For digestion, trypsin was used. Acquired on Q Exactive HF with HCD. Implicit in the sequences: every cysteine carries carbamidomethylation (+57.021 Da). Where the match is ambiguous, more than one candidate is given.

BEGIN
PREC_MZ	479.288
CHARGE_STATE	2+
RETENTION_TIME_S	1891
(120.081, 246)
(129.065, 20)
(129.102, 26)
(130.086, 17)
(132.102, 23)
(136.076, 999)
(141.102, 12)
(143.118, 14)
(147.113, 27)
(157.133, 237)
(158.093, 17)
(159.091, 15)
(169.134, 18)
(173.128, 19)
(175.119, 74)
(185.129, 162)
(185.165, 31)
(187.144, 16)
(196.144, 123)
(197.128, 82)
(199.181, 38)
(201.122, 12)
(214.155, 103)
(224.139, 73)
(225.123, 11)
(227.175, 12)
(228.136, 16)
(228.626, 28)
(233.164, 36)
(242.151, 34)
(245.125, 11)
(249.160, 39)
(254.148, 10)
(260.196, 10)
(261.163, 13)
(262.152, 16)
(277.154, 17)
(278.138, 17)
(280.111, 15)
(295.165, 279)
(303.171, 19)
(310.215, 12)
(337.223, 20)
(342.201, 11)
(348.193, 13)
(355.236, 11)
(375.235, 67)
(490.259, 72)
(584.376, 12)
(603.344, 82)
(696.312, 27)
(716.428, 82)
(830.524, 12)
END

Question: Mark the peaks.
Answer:
y1 +R	175.12
y2 +S	262.15
y3 +L	375.24
y4 +D	490.26
y5 +L	603.34
y6 +I	716.43
b2 +QL	242.15
b3 +I	355.24
y1-NH3	158.09
y2-NH3	245.13
b2-H2O	224.14
b2-NH3	225.12
b3-H2O	337.22
a2	214.16

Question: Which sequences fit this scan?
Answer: QLILDLSR, almost certain, 99%

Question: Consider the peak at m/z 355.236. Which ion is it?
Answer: m/z: 355.236 | Ion: b3 | Description: the first 3 residues (QLI), charge 1+

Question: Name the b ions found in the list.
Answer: b2 and b3.

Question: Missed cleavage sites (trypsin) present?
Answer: There are none.

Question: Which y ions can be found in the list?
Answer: y1, y2, y3, y4, y5 and y6.